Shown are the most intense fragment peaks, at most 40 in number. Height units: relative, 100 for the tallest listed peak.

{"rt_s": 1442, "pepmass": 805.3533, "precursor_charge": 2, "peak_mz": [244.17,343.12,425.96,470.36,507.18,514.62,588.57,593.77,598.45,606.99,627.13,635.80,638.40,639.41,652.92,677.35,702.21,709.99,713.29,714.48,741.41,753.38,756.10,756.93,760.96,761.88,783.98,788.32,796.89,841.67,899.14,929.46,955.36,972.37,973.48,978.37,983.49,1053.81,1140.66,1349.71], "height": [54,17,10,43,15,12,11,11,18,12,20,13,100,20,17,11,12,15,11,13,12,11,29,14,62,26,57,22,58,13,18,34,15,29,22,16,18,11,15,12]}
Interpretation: (carb)-SETEHETDPAPEPK 0.30
Fragment ions: 244.17 [y2], 470.36 [y4], 638.40 [y6], 753.38 [y7], 983.49 [y9], 627.13 [b5], 756.10 [b6], 972.37 [b8], 1140.66 [b10], 343.12 [b3-18], 639.41 [y6 M+1], 756.93 [b6 M+1], 973.48 [b8 M+1]

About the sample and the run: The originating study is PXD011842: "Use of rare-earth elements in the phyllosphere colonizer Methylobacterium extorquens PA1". The sample analysed here came from Methylorubrum extorquens PA1. Digest: trypsin. Peptides were fragmented with HCD and the spectra were recorded on Orbitrap Fusion. Fragment m/z values are accurate only to about 0.5.